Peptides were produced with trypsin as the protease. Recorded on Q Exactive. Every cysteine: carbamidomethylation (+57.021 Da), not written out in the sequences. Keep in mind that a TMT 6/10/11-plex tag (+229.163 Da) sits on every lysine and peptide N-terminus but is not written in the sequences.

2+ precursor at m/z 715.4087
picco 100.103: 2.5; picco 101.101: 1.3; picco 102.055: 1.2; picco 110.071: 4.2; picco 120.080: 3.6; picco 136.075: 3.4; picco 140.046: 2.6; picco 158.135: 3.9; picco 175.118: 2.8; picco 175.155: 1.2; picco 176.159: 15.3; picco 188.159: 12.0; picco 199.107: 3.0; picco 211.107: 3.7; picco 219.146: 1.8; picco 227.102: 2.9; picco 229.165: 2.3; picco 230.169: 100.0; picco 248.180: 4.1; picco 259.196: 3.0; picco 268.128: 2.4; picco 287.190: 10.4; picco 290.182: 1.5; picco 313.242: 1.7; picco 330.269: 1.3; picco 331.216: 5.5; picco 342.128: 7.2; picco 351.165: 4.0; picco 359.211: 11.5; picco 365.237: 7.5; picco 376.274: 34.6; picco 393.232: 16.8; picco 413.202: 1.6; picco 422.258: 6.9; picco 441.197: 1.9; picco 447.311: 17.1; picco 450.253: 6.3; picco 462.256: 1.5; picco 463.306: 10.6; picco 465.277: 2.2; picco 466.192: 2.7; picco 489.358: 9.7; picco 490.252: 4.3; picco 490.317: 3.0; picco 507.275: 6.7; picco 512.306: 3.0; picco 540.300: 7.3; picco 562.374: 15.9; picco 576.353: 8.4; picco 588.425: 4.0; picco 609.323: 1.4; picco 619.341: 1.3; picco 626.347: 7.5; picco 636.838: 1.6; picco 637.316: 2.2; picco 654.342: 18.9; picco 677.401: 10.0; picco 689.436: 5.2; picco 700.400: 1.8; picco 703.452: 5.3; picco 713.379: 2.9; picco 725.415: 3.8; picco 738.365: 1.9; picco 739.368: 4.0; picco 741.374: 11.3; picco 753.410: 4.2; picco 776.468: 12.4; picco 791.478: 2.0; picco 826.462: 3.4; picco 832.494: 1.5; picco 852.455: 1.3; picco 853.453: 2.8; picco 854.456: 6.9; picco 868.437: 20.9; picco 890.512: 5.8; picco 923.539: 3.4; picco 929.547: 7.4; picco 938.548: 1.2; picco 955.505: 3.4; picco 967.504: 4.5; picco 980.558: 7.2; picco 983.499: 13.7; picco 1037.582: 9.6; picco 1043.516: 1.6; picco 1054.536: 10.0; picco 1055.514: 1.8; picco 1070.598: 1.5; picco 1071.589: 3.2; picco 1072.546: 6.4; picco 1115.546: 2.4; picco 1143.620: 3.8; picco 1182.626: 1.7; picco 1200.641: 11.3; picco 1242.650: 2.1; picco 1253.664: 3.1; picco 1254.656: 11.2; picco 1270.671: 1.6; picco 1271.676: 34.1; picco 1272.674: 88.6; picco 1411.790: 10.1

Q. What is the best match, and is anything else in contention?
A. GYGFSLEAK - 0.99

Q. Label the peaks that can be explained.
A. cleaved tag 230.169, y1 376.274, b4 654.342, y2 447.311, b7 983.499, y5 776.468, b5 741.374, b1 287.190, b8 1054.536, y3 576.353, a4 626.347, y7 980.558, b6 854.456, a2 422.258, b3 507.275, b2 450.253, y4 689.436, y8 1143.620, F immonium 120.080, a6 826.462, Y immonium 136.075, y6 923.539, a7 955.505, a1 259.196, a5 713.379, E immonium 102.055

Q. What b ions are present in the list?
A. b1, b2, b3, b4, b5, b6, b7 and b8.

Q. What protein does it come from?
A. Calponin-homology (CH) domain-containing protein (NEMVEDRAFT_v1g203296, A7RWQ9), residues 7 to 15.